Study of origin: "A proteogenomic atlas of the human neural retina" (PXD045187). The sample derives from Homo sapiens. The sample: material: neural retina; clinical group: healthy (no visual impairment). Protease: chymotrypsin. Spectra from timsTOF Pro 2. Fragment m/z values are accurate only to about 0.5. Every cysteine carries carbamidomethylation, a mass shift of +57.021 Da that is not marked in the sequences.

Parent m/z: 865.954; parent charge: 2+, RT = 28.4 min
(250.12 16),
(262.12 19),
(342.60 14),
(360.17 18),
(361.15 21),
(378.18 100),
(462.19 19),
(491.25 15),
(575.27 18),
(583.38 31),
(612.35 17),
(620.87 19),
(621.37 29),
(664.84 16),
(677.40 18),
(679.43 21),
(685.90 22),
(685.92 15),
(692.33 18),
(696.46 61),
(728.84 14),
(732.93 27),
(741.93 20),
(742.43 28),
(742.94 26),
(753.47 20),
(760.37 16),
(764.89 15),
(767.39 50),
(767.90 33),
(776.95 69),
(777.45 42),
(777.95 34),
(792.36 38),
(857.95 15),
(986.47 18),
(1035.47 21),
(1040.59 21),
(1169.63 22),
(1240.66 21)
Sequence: LKVNQIGSVTEAIQAC, 99%
Modified residues: only the fixed ones
Elemental formula: C73H127N21O25S
Calculated mass: 1729.9033 Da
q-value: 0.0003
From protein: Gamma-enolase (ENO2, P09104)
Protein positions: 342-357
Organism: Homo sapiens
Precursor neutral mass: 1729.893 Da
Peptide ends: one end was not made by the enzyme
Residues whose order the peaks leave open: L1-Q5, S8-V9
Fragment annotation:
- 250.12: y(2)
- 360.17: y(3)-H2O
- 361.15: y(3)-NH3
- 378.18: y(3)
- 491.25: y(4)
- 583.38: b(5)
- 620.87: b(12)(2+)
- 677.40: b(13)(2+)
- 679.43: b(6)-NH3
- 696.46: b(6)
- 753.47: b(7)
- 776.95: b(15)(2+)
- 792.36: y(7)
- 1035.47: y(10)
- 1040.59: b(10)
- 1169.63: b(11)
- 1240.66: b(12)